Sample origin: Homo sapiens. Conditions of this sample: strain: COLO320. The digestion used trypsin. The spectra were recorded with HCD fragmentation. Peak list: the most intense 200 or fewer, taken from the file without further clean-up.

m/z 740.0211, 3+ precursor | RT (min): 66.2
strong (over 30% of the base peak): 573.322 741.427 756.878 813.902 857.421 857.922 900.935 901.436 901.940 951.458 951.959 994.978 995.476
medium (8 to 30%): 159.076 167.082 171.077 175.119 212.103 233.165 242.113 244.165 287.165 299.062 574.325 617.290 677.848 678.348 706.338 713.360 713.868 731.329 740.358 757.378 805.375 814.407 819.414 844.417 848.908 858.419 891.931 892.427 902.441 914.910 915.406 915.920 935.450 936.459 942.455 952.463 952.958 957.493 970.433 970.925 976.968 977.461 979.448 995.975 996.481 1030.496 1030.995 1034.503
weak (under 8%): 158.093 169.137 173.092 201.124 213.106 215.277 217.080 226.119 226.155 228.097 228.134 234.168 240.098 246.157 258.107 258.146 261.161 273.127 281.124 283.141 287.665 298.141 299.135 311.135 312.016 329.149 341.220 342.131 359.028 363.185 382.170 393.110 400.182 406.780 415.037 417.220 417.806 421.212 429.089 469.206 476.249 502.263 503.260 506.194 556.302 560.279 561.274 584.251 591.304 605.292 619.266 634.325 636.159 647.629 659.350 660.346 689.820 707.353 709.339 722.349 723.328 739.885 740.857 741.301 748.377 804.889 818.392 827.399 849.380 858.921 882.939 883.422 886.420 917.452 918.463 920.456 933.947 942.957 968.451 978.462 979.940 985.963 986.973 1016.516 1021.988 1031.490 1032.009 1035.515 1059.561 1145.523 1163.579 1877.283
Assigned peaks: 175.12: y1 +R, 573.32: y5, 287.17: y5^2, 634.33: y11^2, 677.85: y12^2 +S, 713.36: y13^2 +A, 756.88: y14^2 +S, 813.90: y15^2 +N, 857.42: y16^2 +S, 900.94: y17^2 +S, 951.46: y18^2 +T, 994.98: y19^2 +S, 1030.50: y20^2 +A, 159.08: b2 +GT, 158.09: y1-NH3, 818.39: y7-NH3, 917.45: y8-NH3, 848.91: y16-NH3^2, 891.93: y17-H2O^2, 892.43: y17-NH3^2, 942.46: y18-H2O^2, 985.96: y19-H2O^2, 1021.99: y20-NH3^2, 212.10: b3-H2O, 299.14: b4-H2O, 400.18: b5-H2O, 173.09: internal TA, 421.21: internal SSFV, 213.11: b3-H2O+i, 287.67: y5^2+i, 574.33: y5+i, 678.35: y12^2+i, 713.87: y13^2+i, 757.38: y14^2+i, 814.41: y15^2+i, 857.92: y16^2+i, 858.42: y16^2+2i, 858.92: y16^2+3i, 901.44: y17^2+i, 901.94: y17^2+2i, 902.44: y17^2+3i, 918.46: y8-NH3+i, 942.96: y18-H2O^2+i, 951.96: y18^2+i, 952.46: y18^2+2i, 952.96: y18^2+3i, 995.48: y19^2+i, 995.98: y19^2+2i, 996.48: y19^2+3i, 1031.00: y20^2+i, 1031.49: y20^2+2i
Best match: GTASTSSNSASSFVVFDGANRR, 0.99
Modifications: none
Formula: C91H144N30O35
Monoisotopic mass: 2217.0410 Da
Mass error: +0.2 ppm
Protein match: Zinc finger homeobox protein 3 (ZFHX3, Q15911)
Observed mass: 2217.041 Da
Order taken from the database: G1-T2, S12-D17, G18-R21